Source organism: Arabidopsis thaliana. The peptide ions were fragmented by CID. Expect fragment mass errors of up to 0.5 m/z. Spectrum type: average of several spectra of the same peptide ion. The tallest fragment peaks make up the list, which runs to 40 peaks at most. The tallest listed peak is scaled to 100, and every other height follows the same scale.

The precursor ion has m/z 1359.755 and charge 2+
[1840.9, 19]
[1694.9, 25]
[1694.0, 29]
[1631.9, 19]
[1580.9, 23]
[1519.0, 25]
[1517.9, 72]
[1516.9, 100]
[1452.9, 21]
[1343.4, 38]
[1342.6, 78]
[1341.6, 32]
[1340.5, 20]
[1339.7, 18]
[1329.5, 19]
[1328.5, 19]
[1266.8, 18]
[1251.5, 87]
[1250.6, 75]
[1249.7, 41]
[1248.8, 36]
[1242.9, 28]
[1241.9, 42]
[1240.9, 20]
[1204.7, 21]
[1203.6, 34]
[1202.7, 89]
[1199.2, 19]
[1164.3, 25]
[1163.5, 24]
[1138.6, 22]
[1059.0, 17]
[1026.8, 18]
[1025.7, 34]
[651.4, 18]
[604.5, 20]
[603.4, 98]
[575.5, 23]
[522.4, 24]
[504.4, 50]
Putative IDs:
* (+304.21)-AQVPGTTQDHLQIFNIEAK(+304.21) (prob. 99%)
PTMs: an iTRAQ 8-plex tag on the N-terminus and an iTRAQ 8-plex tag on K19; Matched intensity: 58%; Bond coverage: 11 of 18
Peak identities:
mz,ion
504.4,b2
522.4,y2
575.5,a3
603.4,b3
604.5,b3 M+1
651.4,y3
1025.7,y6
1026.8,y6 M+1
1059.0,y16++
1138.6,y7
1202.7,b9
1203.6,b9 M+1
1249.7,y8-NH3
1266.8,y8
1339.7,b10
1452.9,b11
1516.9,y10
1517.9,y10 M+1
1580.9,b12
1631.9,y11
1694.0,b13
1694.9,b13 M+1
1840.9,b14